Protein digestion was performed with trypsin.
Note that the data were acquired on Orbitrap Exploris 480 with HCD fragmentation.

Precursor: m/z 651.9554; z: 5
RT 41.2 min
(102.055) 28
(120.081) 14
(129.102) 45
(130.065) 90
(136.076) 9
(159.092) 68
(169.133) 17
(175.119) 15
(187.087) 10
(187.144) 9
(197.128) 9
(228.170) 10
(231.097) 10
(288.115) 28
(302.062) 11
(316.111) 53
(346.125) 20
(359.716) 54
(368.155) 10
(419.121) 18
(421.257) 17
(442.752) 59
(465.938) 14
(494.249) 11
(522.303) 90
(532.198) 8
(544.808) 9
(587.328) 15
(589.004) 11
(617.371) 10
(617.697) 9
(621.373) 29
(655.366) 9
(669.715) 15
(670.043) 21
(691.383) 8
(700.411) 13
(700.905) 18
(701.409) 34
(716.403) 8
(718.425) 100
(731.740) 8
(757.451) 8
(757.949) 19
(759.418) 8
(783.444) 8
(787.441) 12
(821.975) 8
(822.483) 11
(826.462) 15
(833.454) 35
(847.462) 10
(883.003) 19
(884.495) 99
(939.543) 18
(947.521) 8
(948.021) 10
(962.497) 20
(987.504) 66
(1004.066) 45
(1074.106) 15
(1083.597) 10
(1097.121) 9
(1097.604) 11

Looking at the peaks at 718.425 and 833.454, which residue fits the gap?
The gap comes to 115.029. The residue that fits is aspartate (D), residue mass 115.027.

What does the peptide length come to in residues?
The peptide has 27 residues.

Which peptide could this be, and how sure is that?
VKNIVRELNNEKVDILEWTEDPVTFVR (confidence 0.99)

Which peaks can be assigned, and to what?
718.425 -> y6; 522.303 -> y4; 159.092 -> imm. W; 359.716 -> y6^2; 1004.066 -> b17^2; 833.454 -> y7; 621.373 -> y5; 102.055 -> imm. E; 670.043 -> b17^3 M+1; 346.125 -> int TED; 962.497 -> y8; 883.003 -> b15^2; 939.543 -> b16^2; 169.133 -> int PV-28; 421.257 -> y3; 669.715 -> b17^3; 826.462 -> b14^2; 175.119 -> y1; 120.081 -> imm. F; 700.411 -> y6-18; 589.004 -> b15^3; 822.483 -> b7-17; 228.170 -> b2; 231.097 -> int TE; 197.128 -> int PV; 655.366 -> b11^2; 731.740 -> b18^3

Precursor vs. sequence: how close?
Against the calculated m/z of 651.9533, the error is +3.3 ppm.

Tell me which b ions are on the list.
b2, b11, b14, b15, b16, b17 and b18.